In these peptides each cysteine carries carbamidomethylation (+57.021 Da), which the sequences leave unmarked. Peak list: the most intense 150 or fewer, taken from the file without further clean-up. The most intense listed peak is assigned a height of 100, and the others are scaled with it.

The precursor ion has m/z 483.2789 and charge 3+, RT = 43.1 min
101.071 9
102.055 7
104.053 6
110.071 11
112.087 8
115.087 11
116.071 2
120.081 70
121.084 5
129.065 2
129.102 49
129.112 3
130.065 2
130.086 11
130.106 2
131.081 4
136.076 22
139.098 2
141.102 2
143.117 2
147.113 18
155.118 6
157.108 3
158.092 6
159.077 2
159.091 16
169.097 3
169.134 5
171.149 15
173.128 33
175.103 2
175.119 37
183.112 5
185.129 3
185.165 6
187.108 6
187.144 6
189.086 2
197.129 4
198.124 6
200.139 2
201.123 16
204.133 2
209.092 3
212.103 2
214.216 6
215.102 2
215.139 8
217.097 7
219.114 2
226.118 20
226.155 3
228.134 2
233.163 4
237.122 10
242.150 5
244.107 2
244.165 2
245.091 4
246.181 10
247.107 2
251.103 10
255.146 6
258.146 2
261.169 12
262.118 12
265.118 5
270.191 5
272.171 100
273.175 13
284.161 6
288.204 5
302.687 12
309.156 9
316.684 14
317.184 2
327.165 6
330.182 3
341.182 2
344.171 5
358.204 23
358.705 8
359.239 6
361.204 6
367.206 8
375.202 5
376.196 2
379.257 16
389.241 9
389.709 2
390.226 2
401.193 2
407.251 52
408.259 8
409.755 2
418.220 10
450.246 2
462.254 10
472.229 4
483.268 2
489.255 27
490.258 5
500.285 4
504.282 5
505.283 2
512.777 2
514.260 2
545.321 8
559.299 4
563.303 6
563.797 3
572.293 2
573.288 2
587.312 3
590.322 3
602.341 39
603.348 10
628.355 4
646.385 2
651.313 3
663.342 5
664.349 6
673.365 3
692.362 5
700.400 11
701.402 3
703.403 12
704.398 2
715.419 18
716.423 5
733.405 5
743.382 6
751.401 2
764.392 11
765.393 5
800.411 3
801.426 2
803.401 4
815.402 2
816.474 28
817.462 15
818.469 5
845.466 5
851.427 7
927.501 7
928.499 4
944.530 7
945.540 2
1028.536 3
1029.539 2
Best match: RIHPQTIIAGWR, probability 99%
Modifications: none; Calculated monoisotopic mass: 1446.8208 Da; Intensity explained: 35%; Cleavages seen: 10 of 11; Organism: Dreissena polymorpha
What each peak is: y1 = 175.119, y2 = 361.204, y3 = 418.220, y4 = 489.255, y5 = 602.341, y6 = 715.419, y7 = 816.474, y8 = 944.530, b2 = 270.191, b3 = 407.251, b3++ = 204.133, b5++ = 316.684, b6 = 733.405, b6++ = 367.206, y1-H2O = 157.108, y1-NH3 = 158.092, y2-NH3 = 344.171, y3-NH3 = 401.193, y4-NH3 = 472.229, y8-NH3 = 927.501, y9-NH3++ = 512.777, b3-H2O = 389.241, b3-NH3 = 390.226, b6-H2O++ = 358.204, b11-H2O++ = 628.355, a1 = 129.112, a3 = 379.257, int(IAG) = 242.150, int(PQT-H2O) = 309.156, int(PQT) = 327.165, Imm-Q = 101.071, Imm-H = 110.071, Imm-R-NH3 = 112.087, Imm-W = 159.091, b5++ M+1 = 317.184, b6-H2O++ M+1 = 358.705, y4 M+1 = 490.258, y5 M+1 = 603.348, y6 M+1 = 716.423, y8-NH3 M+1 = 928.499, y8 M+1 = 945.540

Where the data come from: Source organism: Dreissena polymorpha. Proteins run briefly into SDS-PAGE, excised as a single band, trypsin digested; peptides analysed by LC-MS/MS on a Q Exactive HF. The peptides result from digestion with trypsin.